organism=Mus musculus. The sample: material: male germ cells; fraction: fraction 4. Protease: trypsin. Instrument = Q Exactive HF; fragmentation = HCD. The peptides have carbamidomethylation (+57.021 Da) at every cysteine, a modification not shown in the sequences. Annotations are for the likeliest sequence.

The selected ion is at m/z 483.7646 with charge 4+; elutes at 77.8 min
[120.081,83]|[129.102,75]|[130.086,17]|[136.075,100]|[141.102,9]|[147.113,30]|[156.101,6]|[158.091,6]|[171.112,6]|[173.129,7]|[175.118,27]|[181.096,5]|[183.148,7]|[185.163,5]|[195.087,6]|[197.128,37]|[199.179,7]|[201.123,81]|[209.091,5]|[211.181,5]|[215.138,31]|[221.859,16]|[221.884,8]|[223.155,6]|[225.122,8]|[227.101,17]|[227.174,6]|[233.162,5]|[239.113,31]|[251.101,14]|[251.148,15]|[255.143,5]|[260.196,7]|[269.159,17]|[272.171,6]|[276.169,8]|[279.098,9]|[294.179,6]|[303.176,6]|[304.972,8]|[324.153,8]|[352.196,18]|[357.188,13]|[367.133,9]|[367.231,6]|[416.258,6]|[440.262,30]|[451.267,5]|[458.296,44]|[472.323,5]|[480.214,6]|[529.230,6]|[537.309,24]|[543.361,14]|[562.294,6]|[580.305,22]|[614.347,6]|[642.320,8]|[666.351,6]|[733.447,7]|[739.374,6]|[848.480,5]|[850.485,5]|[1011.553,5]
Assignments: Imm-F 120.08; y1-H2O 129.10; y1-NH3 130.09; Imm-Y 136.08; y1 147.11; int. LT-H2O 197.13; a2 201.12; int. LT 215.14; int. HL-CO 223.16; int. TH 239.11; int. YD-CO 251.10; int. HL 251.15; y2 260.20; int. FK 276.17; int. YD 279.10; int. LTH 352.20; y6(2+) 367.23; int. THLV 451.27; y4 458.30; b5-H2O 562.29; b5 580.31; y6 733.45; y7 848.48; y8 1011.55
Leading candidate: DLTHLVEIYDFKPTLK [highly likely]
PTMs: none
Chemical formula: C91H142N20O26
Precursor error: -5.7 ppm
Cleavages seen: 7 of 15
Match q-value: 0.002
From protein: R3H and coiled-coil domain-containing protein 1 (R3hcc1, Q8BSI6)
Organism: Mus musculus
Residues whose order the peaks leave open: D1-L5, V6-I8, F11-K12, P13-T14